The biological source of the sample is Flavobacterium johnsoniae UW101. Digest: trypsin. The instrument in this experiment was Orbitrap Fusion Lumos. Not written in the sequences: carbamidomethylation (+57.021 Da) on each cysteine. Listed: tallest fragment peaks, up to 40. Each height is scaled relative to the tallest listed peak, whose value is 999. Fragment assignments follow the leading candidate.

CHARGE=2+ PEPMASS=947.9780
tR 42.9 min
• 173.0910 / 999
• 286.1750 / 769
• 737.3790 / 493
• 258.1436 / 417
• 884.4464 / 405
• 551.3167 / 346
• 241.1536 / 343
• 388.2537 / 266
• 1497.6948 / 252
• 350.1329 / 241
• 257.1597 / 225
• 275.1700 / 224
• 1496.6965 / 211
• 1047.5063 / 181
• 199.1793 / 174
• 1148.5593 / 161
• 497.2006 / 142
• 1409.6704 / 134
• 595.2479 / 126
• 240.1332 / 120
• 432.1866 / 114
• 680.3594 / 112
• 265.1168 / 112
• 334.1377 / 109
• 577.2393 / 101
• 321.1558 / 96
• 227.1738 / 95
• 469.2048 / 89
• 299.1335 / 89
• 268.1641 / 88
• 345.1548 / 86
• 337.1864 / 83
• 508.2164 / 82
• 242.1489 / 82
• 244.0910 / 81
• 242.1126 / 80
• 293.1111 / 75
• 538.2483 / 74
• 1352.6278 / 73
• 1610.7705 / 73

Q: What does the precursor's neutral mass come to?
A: 1893.941 Da, calculated as (m/z − 1.00728) × 2.

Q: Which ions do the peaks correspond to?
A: 275.1700 is y2, 388.2537 is y3, 551.3167 is y4, 680.3594 is y5, 737.3790 is y6, 884.4464 is y7, 1047.5063 is y8, 1148.5593 is y9, 1409.6704 is y12, 1496.6965 is y13, 173.0910 is b2, 286.1750 is b3, 257.1597 is y2-H2O, 258.1436 is y2-NH3, 268.1641 is b3-H2O, 199.1793 is internal IL-CO, 227.1738 is internal IL, 242.1489 is internal LQ, 265.1168 is internal TY, 293.1111 is internal EY, 334.1377 is internal FGE, 350.1329 is internal GEY, 469.2048 is internal GFTY, 497.2006 is internal YFGE, 1497.6948 is y13 13C

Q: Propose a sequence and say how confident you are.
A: TAILSGGFTYFGEYLQK
Confidence: 0.99

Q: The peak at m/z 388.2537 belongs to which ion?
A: The ion observed at m/z 388.2537 is y3. It represents the last 3 residues (LQK), charge 1+.